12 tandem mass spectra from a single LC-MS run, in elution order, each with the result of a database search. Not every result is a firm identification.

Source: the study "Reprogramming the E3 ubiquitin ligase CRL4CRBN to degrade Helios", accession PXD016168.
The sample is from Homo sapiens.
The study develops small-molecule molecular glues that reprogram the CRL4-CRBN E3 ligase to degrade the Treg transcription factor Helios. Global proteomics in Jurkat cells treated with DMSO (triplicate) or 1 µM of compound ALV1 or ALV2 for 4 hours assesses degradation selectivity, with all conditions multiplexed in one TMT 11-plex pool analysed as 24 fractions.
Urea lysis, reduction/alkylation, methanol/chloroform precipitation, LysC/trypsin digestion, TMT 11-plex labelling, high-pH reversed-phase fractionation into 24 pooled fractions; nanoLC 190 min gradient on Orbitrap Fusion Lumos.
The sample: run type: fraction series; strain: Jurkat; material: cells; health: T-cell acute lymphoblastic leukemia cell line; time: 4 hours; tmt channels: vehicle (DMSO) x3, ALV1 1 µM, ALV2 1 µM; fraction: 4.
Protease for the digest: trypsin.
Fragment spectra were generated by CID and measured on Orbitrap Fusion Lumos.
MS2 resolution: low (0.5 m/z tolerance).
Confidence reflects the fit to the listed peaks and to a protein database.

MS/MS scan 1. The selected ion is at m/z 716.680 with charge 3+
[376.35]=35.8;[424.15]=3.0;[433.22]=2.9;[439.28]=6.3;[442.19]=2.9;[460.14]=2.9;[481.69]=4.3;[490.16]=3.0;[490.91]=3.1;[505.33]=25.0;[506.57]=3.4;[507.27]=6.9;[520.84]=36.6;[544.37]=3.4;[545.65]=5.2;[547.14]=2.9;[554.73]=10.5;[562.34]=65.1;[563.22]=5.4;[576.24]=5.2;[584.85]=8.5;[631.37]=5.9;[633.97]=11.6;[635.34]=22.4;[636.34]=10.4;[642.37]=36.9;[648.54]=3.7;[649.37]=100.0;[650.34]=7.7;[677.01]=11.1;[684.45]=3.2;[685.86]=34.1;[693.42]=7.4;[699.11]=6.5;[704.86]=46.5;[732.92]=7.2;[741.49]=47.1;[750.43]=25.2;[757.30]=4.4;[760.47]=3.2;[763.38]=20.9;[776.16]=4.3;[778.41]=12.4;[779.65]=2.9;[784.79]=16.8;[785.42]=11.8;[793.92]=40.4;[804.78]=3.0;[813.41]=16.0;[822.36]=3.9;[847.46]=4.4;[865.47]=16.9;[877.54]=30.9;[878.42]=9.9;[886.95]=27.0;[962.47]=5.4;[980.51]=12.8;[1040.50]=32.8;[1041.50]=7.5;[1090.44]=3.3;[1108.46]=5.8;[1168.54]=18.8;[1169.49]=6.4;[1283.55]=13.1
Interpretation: [TMT6plex]-NYQQNYQN[Deamidated]SESGEK[TMT6plex]
Conf.: 98%
Modifications: a TMT 6/10/11-plex tag on the N-terminus, deamidation on N8 and a TMT 6/10/11-plex tag on K14
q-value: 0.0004
Fragment ions:
376.35	y1
505.33	y2
562.34	y3
649.37	y4
778.41	y5
865.47	y6
433.22	y6++
980.51	y7
490.91	y7++
1108.46	y8
554.73	y8++
693.42	y10++
757.30	y11++
507.27	b2
635.34	b3
763.38	b4
877.54	b5
1040.50	b6
520.84	b6++
1168.54	b7
584.85	b7++
1283.55	b8
642.37	b8++
685.86	b9++
750.43	b10++
793.92	b11++
822.36	b12++
886.95	b13++
544.37	y3-H2O
631.37	y4-H2O
760.47	y5-H2O
847.46	y6-H2O
962.47	y7-H2O
677.01	b9-H2O++
741.49	b10-H2O++
784.79	b11-H2O++
563.22	y3 isotope
650.34	y4 isotope
878.42	b5 isotope
1041.50	b6 isotope
1169.49	b7 isotope

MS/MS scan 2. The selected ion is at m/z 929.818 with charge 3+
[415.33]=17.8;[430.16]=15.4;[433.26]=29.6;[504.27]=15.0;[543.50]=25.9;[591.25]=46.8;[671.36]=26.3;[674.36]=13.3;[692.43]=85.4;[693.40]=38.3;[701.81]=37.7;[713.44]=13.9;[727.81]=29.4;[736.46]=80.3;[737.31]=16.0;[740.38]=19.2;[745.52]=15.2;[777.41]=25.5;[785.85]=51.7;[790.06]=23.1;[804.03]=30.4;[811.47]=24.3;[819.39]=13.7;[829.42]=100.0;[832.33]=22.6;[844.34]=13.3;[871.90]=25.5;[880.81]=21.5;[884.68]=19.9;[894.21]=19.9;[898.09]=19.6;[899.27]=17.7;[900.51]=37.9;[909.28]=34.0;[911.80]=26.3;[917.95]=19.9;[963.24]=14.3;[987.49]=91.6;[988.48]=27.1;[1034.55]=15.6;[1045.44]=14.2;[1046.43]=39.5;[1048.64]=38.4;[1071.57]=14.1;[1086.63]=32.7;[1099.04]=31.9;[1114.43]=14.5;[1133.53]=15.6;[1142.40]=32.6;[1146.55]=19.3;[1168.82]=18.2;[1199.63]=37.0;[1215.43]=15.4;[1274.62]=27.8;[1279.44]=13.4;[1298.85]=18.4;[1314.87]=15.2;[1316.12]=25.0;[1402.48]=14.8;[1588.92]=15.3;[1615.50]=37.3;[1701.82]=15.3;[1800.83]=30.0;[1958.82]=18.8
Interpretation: [TMT6plex]-EAIQC[Carbamidomethyl]VDNN[Deamidated]QSVLVSAHTSAGK[TMT6plex]
Conf.: 50%
Other candidates: [TMT6plex]-EAIQC[Carbamidomethyl]VDN[Deamidated]NQSVLVSAHTSAGK[TMT6plex], 40%
Fragment ions, assuming the first:
433.26	y2
504.27	y3
591.25	y4
692.43	y5
829.42	y6
900.51	y7
987.49	y8
1086.63	y9
1199.63	y10
1298.85	y11
871.90	y15++
1215.43	y21++
430.16	b2
671.36	b4
1045.44	b7
1274.62	b9
1402.48	b10
701.81	b10++
745.52	b11++
1701.82	b13
1800.83	b14
1958.82	b16
1048.64	b17++
1099.04	b18++
1142.40	b19++
674.36	y5-H2O
811.47	y6-H2O
736.46	b11-H2O++
785.85	b12-H2O++
1133.53	b19-H2O++
415.33	y6++ or y2-H2O
988.48	y8 isotope

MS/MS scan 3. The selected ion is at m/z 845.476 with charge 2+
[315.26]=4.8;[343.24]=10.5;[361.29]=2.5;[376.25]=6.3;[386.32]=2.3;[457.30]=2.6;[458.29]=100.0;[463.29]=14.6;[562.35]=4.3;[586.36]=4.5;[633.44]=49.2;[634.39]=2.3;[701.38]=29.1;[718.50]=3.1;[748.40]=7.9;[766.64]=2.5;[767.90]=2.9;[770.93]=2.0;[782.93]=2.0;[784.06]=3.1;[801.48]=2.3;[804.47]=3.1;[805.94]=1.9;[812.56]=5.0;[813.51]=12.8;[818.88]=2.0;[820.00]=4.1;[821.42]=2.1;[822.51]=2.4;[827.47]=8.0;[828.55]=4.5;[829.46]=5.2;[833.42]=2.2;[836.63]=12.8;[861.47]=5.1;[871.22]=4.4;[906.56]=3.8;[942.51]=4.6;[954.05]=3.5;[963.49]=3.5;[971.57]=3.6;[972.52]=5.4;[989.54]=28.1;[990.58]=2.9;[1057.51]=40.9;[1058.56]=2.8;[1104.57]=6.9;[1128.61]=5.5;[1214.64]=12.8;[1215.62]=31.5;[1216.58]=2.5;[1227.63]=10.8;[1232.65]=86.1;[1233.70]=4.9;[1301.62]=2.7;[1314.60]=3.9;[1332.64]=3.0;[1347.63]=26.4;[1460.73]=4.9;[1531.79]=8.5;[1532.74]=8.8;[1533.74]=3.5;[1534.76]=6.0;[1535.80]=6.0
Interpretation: [TMT6plex]-LN[Deamidated]QDQLDAVSK[TMT6plex]
Conf.: 80%
Other candidates: [TMT6plex]-LNQ[Deamidated]DQLDAVSK[TMT6plex], 20%
Fragment ions, assuming the first:
376.25	y1
463.29	y2
562.35	y3
633.44	y4
748.40	y5
861.47	y6
989.54	y7
1104.57	y8
1232.65	y9
1347.63	y10
343.24	b1
458.29	b2
586.36	b3
701.38	b4
829.46	b5
942.51	b6
1057.51	b7
1128.61	b8
1227.63	b9
1314.60	b10
971.57	y7-H2O
972.52	y7-NH3
1214.64	y9-H2O
1215.62	y9-NH3
315.26	a1
801.48	a5
836.63	parent-H2O++
634.39	y4 isotope
990.58	y7 isotope
1058.56	b7 isotope
1216.58	y9-NH3 isotope
1233.70	y9 isotope

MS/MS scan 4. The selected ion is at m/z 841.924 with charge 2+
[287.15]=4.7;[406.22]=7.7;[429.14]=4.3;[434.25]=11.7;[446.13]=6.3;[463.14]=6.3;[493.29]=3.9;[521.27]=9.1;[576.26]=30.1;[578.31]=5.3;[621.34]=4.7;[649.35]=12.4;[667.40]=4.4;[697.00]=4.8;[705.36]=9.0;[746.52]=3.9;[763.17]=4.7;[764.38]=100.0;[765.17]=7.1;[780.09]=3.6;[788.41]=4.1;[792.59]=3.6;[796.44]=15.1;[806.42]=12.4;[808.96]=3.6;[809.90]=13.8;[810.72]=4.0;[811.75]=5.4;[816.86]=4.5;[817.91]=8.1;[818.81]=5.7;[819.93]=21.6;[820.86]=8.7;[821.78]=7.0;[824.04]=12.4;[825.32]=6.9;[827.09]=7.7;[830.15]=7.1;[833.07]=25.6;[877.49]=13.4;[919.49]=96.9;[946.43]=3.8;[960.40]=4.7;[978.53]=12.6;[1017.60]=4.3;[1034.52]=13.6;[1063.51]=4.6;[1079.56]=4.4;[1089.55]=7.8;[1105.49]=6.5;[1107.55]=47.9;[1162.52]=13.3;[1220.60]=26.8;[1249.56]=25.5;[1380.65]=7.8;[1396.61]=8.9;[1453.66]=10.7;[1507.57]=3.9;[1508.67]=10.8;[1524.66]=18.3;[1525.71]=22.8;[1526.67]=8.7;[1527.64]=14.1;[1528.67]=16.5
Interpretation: [TMT6plex]-GFSGADLTEIC[Carbamidomethyl]QR
Conf.: 99%
Modifications: a TMT 6/10/11-plex tag on the N-terminus and carbamidomethylation on C11
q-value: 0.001
Fragment ions:
463.14	y3
576.26	y4
705.36	y5
806.42	y6
919.49	y7
1034.52	y8
1105.49	y9
1162.52	y10
1249.56	y11
1396.61	y12
287.15	b1
434.25	b2
521.27	b3
578.31	b4
649.35	b5
764.38	b6
877.49	b7
978.53	b8
1107.55	b9
1220.60	b10
1380.65	b11
1508.67	b12
446.13	y3-NH3
788.41	y6-H2O
1017.60	y8-NH3
960.40	b8-H2O
1089.55	b9-H2O
406.22	a2
493.29	a3
621.34	a5
1079.56	a9
833.07	parent-H2O++

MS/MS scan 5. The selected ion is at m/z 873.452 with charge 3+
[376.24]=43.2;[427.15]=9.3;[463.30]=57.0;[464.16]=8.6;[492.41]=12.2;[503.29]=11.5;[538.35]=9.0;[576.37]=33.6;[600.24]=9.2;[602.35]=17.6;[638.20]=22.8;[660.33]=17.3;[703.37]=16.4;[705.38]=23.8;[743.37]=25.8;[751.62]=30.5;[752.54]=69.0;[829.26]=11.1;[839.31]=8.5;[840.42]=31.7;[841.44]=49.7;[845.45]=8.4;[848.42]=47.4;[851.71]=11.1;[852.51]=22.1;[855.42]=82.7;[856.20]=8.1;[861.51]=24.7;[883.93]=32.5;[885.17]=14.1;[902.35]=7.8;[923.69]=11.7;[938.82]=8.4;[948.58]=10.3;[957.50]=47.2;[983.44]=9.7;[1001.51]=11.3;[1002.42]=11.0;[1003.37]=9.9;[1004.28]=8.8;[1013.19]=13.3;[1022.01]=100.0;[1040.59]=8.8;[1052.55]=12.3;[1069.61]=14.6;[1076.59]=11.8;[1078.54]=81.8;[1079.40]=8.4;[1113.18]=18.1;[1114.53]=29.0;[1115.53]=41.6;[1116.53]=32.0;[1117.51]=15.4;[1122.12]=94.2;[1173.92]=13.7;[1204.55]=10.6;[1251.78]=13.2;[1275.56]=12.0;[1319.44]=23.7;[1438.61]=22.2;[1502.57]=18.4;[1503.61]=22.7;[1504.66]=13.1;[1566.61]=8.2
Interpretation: [TMT6plex]-Q[Deamidated]TTVSNSQQAYQEAFEISK[TMT6plex]
Conf.: 65%
Other candidates: [TMT6plex]-QTTVSN[Deamidated]SQQAYQEAFEISK[TMT6plex], 30%
Fragment ions, assuming the first:
376.24	y1
463.30	y2
576.37	y3
705.38	y4
852.51	y5
1052.55	y7
660.33	b4
861.51	b6
1076.59	b8
1204.55	b9
1275.56	b10
638.20	b10++
1438.61	b11
1566.61	b12
848.42	b13++
883.93	b14++
957.50	b15++
1022.01	b16++
1078.54	b17++
1122.12	b18++
1013.19	b16-H2O++
1069.61	b17-H2O++
1113.18	b18-H2O++
948.58	b15-H2O++ or b7
464.16	y2 isotope

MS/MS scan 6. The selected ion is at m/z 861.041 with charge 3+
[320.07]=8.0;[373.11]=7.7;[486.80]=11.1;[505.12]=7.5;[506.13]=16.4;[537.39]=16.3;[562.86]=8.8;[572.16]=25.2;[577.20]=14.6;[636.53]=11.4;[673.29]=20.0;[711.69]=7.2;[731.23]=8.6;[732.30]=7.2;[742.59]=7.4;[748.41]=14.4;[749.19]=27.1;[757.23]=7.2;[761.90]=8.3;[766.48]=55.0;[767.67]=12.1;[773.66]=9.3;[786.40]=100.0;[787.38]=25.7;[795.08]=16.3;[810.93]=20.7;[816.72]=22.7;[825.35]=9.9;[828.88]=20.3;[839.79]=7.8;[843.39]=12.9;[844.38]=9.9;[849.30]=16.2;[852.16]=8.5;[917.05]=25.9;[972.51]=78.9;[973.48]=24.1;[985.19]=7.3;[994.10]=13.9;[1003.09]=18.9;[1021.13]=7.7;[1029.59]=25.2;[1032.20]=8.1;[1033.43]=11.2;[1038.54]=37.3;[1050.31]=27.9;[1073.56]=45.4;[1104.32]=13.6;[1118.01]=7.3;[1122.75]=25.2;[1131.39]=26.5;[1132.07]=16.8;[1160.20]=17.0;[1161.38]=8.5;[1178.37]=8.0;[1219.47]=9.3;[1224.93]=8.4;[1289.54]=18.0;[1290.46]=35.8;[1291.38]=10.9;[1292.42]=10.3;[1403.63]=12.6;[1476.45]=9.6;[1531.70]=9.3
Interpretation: [TMT6plex]-DNLTLWTSENQGDEGDAGEGEN[Deamidated]
Conf.: 85%
Modifications: a TMT 6/10/11-plex tag on the N-terminus and deamidation on N22
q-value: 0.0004
Fragment ions:
320.07	y3
506.13	y5
577.20	y6
749.19	y8
1050.31	y11
1178.37	y12
572.16	b3
673.29	b4
786.40	b5
972.51	b6
1073.56	b7
1289.54	b9
1403.63	b10
1531.70	b11
766.48	b11++
795.08	b12++
917.05	b14++
1003.09	b16++
1038.54	b17++
1131.39	b19++
1160.20	b20++
731.23	y8-H2O
757.23	b11-H2O++
843.39	b13-H2O++
994.10	b16-H2O++
1029.59	b17-H2O++
787.38	b5 isotope
973.48	b6 isotope

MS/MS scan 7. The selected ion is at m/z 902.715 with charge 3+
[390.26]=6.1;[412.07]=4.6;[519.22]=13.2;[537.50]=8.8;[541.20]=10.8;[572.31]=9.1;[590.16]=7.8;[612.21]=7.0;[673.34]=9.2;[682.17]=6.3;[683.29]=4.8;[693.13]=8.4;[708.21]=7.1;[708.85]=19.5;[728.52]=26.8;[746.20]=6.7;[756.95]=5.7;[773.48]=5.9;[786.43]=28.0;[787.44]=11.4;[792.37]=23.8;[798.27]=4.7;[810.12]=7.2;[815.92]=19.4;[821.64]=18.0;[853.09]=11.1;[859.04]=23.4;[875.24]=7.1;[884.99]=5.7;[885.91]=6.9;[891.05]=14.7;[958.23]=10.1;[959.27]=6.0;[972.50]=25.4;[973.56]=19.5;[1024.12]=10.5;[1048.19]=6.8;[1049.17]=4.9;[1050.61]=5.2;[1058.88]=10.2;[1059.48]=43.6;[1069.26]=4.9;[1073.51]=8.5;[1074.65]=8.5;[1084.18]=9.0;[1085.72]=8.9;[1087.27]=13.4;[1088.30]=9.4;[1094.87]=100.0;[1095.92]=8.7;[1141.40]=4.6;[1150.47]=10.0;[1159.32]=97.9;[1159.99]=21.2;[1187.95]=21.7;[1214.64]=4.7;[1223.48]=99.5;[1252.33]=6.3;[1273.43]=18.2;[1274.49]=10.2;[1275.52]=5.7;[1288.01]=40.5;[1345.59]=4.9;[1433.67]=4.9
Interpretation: [TMT6plex]-DNLTLWTSDSAGEEC[Carbamidomethyl]DAAEGAEN plus a sodium ion in place of a proton (+21.982 Da), site not determined
Conf.: 40%
Fragment ions:
390.26	y4
519.22	y5
590.16	y6
798.27	y8
958.23	y9
1087.27	y10
1273.43	y12
572.31	b3
673.34	b4
786.43	b5
972.50	b6
1073.51	b7
537.50	b7++
1433.67	b11
1058.88	b17++
1094.87	b18++
1159.32	b19++
1187.95	b20++
1223.48	b21++
1288.01	b22++
1069.26	y10-H2O
1345.59	b10-NH3
1085.72	b18-H2O++
787.44	b5 isotope
959.27	y9 isotope
973.56	b6 isotope
1088.30	y10 isotope
1274.49	y12 isotope

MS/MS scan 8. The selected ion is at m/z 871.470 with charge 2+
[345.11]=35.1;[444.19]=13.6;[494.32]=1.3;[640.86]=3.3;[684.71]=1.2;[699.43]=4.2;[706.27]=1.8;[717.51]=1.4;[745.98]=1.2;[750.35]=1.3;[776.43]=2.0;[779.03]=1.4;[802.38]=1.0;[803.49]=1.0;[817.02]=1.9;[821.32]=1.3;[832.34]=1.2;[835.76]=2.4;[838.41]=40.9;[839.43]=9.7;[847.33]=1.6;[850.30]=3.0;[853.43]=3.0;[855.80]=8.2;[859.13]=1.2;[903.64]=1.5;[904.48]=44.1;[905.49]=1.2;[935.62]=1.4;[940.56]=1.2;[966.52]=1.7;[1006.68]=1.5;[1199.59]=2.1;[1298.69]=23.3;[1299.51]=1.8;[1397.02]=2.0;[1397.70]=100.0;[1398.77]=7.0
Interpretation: [TMT6plex]-VGINYQPPTVVPGGD
Conf.: 90%
Modifications: a TMT 6/10/11-plex tag on the N-terminus
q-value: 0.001
Fragment ions:
345.11	y4
444.19	y5
838.41	y9
776.43	b5
904.48	b6
1199.59	b9
1298.69	b10
1397.70	b11
839.43	y9 isotope
905.49	b6 isotope
1299.51	b10 isotope
1398.77	b11 isotope

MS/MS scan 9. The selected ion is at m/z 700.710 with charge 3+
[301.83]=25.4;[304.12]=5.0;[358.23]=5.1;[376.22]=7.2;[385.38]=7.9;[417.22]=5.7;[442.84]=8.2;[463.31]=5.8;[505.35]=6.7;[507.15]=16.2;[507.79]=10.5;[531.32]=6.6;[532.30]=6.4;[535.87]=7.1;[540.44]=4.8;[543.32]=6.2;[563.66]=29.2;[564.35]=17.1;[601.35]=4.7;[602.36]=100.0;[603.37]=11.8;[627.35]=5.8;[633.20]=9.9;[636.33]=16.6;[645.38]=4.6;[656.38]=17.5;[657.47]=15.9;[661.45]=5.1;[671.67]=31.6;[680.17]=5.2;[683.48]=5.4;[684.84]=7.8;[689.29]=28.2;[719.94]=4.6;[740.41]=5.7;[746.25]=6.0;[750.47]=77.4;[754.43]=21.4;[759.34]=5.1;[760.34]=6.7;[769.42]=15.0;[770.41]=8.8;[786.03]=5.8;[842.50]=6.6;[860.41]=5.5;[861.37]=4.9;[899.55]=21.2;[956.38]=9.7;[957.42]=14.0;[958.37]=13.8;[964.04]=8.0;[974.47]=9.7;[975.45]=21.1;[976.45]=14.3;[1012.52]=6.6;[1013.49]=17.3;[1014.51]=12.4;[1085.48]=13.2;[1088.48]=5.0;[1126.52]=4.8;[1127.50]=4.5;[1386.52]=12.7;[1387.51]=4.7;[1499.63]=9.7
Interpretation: [TMT6plex]-ANLQIDQINTDLN[Deamidated]LER
Conf.: 60%
Other candidates: [TMT6plex]-ANLQIDQ[Deamidated]INTDLNLER, 15%; [TMT6plex]-ANLQIDQIN[Deamidated]TDLNLER, 10%
Fragment ions, assuming the first:
304.12	y2
417.22	y3
645.38	y5
760.34	y6
975.45	y8
1088.48	y9
656.38	b4
769.42	b5
442.84	b6++
1012.52	b7
563.66	b8++
842.50	b13++
627.35	y5-H2O
957.42	y8-H2O
535.87	y9-H2O++
770.41	b5 isotope
976.45	y8 isotope

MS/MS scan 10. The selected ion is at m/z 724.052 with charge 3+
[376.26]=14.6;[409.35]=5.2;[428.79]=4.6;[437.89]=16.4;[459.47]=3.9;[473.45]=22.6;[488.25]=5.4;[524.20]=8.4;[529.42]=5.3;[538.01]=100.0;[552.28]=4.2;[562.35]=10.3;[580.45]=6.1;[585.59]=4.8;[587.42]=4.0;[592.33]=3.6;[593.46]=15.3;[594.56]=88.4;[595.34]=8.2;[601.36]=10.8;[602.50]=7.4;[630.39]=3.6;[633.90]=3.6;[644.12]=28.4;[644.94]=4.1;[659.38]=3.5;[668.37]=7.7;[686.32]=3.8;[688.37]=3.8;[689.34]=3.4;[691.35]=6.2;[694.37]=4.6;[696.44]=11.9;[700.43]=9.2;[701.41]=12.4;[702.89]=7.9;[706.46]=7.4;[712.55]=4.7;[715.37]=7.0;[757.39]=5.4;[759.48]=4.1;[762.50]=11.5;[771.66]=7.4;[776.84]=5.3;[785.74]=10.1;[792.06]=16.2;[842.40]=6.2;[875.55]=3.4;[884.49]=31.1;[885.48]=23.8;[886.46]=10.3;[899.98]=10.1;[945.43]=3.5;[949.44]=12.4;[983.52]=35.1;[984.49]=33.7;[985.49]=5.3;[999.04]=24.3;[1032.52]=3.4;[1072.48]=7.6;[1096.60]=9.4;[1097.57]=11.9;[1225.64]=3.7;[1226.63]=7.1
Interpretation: [TMT6plex]-GHYTEGAELVDS[Dehydrated]VLDVVR
Conf.: 75%
Other candidates: [TMT6plex]-GHYTEGAELVD[Dehydrated]SVLDVVR, 15%
Fragment ions, assuming the first:
488.25	y4
601.36	y5
700.43	y6
884.49	y8
983.52	y9
1096.60	y10
1225.64	y11
587.42	b3
688.37	b4
437.89	b6++
945.43	b7
473.45	b7++
538.01	b8++
594.56	b9++
644.12	b10++
701.41	b11++
785.74	b13++
949.44	b16++

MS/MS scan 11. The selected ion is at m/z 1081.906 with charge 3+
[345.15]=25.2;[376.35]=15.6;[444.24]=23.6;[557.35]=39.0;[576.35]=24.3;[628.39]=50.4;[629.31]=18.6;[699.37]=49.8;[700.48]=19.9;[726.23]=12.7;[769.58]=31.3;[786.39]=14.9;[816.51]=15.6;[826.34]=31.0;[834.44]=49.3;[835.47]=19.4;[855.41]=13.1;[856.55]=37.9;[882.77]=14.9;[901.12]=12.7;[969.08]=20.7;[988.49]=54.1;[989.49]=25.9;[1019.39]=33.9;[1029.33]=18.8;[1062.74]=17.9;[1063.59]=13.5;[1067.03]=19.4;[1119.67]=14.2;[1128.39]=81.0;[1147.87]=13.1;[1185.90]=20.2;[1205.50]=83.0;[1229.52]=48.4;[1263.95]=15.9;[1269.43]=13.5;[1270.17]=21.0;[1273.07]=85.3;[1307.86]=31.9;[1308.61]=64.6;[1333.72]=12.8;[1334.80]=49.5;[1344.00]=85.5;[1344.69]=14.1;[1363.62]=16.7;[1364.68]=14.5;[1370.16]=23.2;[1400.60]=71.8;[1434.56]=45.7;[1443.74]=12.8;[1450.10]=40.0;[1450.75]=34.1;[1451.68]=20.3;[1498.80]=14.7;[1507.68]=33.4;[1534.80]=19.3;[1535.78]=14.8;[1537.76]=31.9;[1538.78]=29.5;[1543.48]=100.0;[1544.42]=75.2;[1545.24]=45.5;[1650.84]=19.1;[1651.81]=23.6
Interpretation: [TMT6plex]-DVLAASSDMSTATLLSSGK[TMT6plex]DEEAEK[TMT6plex] picked at isotope +1
Conf.: 99%
Modifications: a TMT 6/10/11-plex tag on the N-terminus, a TMT 6/10/11-plex tag on K19 and a TMT 6/10/11-plex tag on K25
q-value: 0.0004
Fragment ions:
376.35	y1
576.35	y3
834.44	y5
1363.62	y8
1450.75	y9
1537.76	y10
769.58	y10++
1650.84	y11
882.77	y12++
1019.39	y15++
1062.74	y16++
1128.39	y17++
1185.90	y18++
1229.52	y19++
1273.07	y20++
1308.61	y21++
1344.00	y22++
1400.60	y23++
1450.10	y24++
345.15	b1
444.24	b2
557.35	b3
628.39	b4
699.37	b5
786.39	b6
988.49	b8
1147.87	b19++
1205.50	b20++
1370.16	b23++
1434.56	b24++
816.51	y5-H2O
855.41	b7-H2O
629.31	b4 isotope
700.48	b5 isotope
835.47	y5 isotope
989.49	b8 isotope
1364.68	y8 isotope
1451.68	y9 isotope
1538.78	y10 isotope
1651.81	y11 isotope

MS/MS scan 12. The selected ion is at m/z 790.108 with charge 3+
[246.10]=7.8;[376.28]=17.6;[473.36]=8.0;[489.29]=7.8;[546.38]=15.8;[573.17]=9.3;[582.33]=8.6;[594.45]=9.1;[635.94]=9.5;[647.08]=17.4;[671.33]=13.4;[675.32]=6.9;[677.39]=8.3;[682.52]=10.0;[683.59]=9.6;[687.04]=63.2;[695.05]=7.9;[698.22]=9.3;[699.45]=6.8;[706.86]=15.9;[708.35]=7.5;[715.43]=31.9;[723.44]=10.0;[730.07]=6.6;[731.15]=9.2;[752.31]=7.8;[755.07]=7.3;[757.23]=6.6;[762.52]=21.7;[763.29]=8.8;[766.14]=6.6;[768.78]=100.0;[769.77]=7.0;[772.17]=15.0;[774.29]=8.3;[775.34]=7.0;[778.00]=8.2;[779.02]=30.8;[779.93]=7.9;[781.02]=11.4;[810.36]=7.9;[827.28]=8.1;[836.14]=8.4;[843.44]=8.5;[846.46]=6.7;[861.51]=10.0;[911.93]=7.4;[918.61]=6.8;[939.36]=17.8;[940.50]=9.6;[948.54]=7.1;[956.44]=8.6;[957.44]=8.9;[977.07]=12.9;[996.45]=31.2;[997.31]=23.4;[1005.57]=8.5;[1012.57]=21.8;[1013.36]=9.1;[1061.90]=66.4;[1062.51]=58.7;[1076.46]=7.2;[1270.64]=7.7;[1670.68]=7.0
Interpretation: [TMT6plex]-QISVADLPGLIEGAHM[Oxidation]NK[TMT6plex] picked at isotope +1
Conf.: 20%
Other candidates: [TMT6plex]-QISVADLPGLIEGAHM[Oxidation]N[Deamidated]K[TMT6plex], 10%
Fragment ions, assuming the first:
376.28	y1
774.29	y4
573.17	y8++
706.86	y11++
1005.57	y17++
843.44	b6
956.44	b7
996.45	b17++
473.36	y2-NH3
939.36	b16++ or b7-NH3